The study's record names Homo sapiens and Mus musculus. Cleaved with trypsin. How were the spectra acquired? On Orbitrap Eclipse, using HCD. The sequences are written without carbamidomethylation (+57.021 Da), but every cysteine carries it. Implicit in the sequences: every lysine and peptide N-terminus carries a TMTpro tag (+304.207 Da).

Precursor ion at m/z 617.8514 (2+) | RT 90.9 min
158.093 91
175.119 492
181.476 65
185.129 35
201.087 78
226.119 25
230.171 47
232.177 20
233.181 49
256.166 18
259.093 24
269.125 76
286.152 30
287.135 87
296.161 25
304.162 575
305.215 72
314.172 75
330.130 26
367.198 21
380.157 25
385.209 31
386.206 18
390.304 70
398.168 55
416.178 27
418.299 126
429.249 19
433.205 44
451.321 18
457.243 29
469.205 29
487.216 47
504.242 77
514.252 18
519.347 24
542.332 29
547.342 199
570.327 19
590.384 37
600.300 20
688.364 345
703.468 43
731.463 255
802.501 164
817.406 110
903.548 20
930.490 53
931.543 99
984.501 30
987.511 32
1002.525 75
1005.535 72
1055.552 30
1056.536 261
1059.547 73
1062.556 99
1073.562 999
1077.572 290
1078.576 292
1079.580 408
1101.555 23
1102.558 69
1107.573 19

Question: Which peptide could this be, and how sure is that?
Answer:
#1 LEALAEER	99%

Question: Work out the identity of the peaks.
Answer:
- y1, 175.119
- y2, 304.162
- y3, 433.205
- y4, 504.242
- y6, 688.364
- y7, 817.406
- b1, 418.299
- b2, 547.342
- b4, 731.463
- b5, 802.501
- b6, 931.543
- y1-17, 158.093
- y2-18, 286.152
- y2-17, 287.135
- y3-17, 416.178
- y4-17, 487.216
- y5-17, 600.300
- a1, 390.304
- a2, 519.347
- a3, 590.384
- a4, 703.468
- a6, 903.548
- int AL, 185.129
- int EA, 201.087
- int ALA, 256.166
- int EE, 259.093
- int EAL-18, 296.161
- int EAL, 314.172
- int AEE, 330.130
- int EALA, 385.209
- tag ion, 305.215

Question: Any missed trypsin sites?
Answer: None present.

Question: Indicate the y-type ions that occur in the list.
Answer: y1, y2, y3, y4, y6 and y7.